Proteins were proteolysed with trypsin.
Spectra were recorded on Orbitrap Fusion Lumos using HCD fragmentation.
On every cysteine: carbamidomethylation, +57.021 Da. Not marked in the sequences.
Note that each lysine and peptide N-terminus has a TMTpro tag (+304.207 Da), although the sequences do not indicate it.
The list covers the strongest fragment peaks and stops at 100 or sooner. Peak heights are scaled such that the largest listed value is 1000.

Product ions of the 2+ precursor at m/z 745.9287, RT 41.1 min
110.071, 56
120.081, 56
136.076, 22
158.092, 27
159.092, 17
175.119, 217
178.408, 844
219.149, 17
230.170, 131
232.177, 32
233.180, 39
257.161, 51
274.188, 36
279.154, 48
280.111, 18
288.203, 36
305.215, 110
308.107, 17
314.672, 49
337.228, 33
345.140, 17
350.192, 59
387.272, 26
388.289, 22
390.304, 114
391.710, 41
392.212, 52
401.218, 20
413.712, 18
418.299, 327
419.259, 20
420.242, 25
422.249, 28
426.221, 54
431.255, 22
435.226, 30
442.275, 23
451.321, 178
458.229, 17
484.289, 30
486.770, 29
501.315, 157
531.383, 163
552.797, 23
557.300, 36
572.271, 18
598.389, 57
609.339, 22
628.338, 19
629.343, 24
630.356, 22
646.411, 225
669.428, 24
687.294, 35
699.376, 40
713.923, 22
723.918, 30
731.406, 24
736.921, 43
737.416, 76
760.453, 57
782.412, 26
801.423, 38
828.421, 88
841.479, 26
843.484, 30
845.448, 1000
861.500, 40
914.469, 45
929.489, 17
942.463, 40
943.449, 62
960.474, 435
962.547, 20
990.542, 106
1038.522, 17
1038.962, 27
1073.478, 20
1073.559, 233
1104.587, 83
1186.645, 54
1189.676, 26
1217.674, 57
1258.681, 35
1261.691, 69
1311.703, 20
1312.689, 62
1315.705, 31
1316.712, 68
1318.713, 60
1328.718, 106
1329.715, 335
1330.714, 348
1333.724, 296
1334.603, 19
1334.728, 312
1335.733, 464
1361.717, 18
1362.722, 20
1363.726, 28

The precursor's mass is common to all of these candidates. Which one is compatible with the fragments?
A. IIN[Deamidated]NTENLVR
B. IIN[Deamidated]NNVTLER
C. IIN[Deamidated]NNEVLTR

Answer A: IIN[Deamidated]NTENLVR. The counts of b and y ions that match are 17 for A, 10 for B and 10 for C.

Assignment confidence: 99%
Fragment annotation: y1-NH3 (158.092), y1 (175.119), y2-NH3 (257.161), y2 (274.188), tag ion (305.215), int(NTE) (345.140), y3 (387.272), a1 (390.304), b1 (418.299), y4-NH3 (484.289), y4 (501.315), b2 (531.383), y5 (630.356), b3 (646.411), y6 (731.406), precursor-H2O(2+) (736.921), precursor-NH3(2+) (737.416), b4 (760.453), y7-NH3 (828.421), b5-H2O (843.484), y7 (845.448), b5 (861.500), y8-H2O (942.463), y8-NH3 (943.449), y8 (960.474), a6 (962.547), b6 (990.542), y9 (1073.559), b7 (1104.587), a8 (1189.676), b8 (1217.674)